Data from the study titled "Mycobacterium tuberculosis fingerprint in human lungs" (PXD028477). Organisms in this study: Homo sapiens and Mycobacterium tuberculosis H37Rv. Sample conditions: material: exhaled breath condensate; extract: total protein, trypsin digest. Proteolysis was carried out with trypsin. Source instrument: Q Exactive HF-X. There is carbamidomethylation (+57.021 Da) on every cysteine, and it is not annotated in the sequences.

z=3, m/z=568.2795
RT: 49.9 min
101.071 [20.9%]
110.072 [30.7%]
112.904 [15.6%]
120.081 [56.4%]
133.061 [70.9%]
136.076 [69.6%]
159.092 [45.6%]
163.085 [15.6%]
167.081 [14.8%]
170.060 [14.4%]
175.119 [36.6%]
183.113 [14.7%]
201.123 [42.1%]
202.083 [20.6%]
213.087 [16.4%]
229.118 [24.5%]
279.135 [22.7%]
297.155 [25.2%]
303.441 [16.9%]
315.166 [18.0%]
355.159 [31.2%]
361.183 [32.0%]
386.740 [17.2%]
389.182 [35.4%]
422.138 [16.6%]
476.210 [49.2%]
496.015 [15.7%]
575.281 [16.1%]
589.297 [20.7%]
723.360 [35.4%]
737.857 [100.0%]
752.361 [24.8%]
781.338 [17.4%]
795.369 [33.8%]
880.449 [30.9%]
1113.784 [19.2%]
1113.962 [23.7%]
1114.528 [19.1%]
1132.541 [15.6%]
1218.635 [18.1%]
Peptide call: IDWRPPADYLDADR
Confidence: 0.99
Other contenders: none close
PTMs: none; Elemental formula: C76H111N21O24; Calculated monoisotopic mass: 1701.8111 Da; Error: +3.3 ppm; Share of listed intensity explained: 43%; Bonds covered: 7 of 13; From protein: Uncharacterized protein Rv3633 (Rv3633, P9WI89); Residues: 261-274; Organism: Mycobacterium tuberculosis; Order not shown by the fragments: W3-D8, A12-D13
Fragment matches: y1 175.119 | y3 361.183 | y4 476.210 | y5 589.297 | y6 752.361 | y12++ 737.857 | y13++ 795.369 | b2 229.118 | b9 1114.528 | a2 201.123 | immonium Y 136.076 | immonium W 159.092